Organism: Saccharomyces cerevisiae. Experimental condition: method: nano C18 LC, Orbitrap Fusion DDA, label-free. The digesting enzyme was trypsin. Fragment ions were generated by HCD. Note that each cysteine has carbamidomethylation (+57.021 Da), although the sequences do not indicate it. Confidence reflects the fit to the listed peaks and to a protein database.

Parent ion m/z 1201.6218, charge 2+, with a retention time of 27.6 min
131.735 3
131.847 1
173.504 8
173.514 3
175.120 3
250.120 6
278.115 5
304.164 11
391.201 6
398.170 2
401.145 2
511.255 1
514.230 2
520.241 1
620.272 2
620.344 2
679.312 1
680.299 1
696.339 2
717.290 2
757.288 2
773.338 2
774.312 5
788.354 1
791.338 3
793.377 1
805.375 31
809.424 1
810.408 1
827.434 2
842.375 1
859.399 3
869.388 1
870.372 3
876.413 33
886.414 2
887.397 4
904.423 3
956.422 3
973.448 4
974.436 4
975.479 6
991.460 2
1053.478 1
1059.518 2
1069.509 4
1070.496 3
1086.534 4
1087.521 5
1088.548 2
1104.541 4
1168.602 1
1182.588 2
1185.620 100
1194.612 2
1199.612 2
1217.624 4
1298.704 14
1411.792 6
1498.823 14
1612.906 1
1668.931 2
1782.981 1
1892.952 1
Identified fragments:
y11: 1185.620
y8: 876.413
y7: 805.375
y14: 1498.823
y12: 1298.704
y2: 304.164
y9: 975.479
a2: 250.120
b3: 391.201
y13: 1411.792
b10-NH3: 1087.521
b7-NH3: 774.312
b2: 278.115
b8-NH3: 887.397
b10-H2O: 1086.534
b11: 1217.624
b9-H2O: 973.448
b10: 1104.541
b9-NH3: 974.436
b8: 904.423
y1: 175.120
b7: 791.338
y16: 1668.931
b5: 620.272
b11-H2O: 1199.612
b9: 991.460
NDNG internal: 401.145
b6-NH3: 717.290
b8-H2O: 886.414
y11-NH3: 1168.602
y17: 1782.981
y4: 520.241
y7-NH3: 788.354
Hits:
1. NYINDNGLSLIPLVAPSTTDER (confidence 99%)
Elemental formula: C104H168N28O37
Theoretical neutral mass: 2401.2125 Da
Mass error: +6.9 ppm
Intensity explained: 82%
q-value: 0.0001
From protein: Tryptophan synthase (TRP5, P00931)
Position in protein: 142-163
Stretches of unproven order: N1-Y2, N4-D5, P12-L13, P16-T18, T19-D20